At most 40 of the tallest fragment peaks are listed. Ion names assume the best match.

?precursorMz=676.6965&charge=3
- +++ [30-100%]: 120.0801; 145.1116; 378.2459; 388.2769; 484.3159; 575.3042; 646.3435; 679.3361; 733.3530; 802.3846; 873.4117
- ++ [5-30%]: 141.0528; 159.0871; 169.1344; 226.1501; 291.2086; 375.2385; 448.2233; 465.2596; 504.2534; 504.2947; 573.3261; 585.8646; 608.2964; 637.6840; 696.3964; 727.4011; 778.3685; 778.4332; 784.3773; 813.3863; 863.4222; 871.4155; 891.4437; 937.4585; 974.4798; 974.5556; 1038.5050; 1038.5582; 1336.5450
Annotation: y_1 +K(+144.10) at 291.2086; y_2 +S at 378.2459; y_4 +DD at 608.2964; y_5 +A at 679.3361; y_6 +V at 778.4332; y_13++ at 727.4011; b_3 +(+144.10)-MVE at 504.2534; b_4 +A at 575.3042; b_5 +A at 646.3435; b_6 +S at 733.3530; b_8 +SA at 891.4437; b_9 +F at 1038.5050; b_7-H2O at 802.3846; b_8-H2O at 873.4117; immonium F at 120.0801; tag ion at 145.1116
Proposed peptide: (+144.10)-MVEAASSAFIVVADDSK(+144.10) - 0.99
PTMs: an iTRAQ 4-plex tag on the N-terminus and an iTRAQ 4-plex tag on K17 | Elemental formula: C83[13C]6H146N20[15N]2O29S | Mass error: +9.3 ppm | Explained intensity: 58% | Bonds covered: 11 of 16 | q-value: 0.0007 | Measured neutral mass: 2027.068 Da | Order taken from the database: M1-E3, S7-A8, I10-V11

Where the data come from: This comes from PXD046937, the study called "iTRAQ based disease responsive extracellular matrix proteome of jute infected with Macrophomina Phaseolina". This one is from Corchorus olitorius. Sample details: run type: fraction series; material: seedling extracellular matrix; extract: CaCl2-extracted cell wall proteins; itraq mix: uninfected control (114), Macrophomina phaseolina infected 24 h (115), 48 h (116), 96 h (117); fraction: SCX fraction 6. Proteolytic enzyme: trypsin. Which instrument? TripleTOF 6600.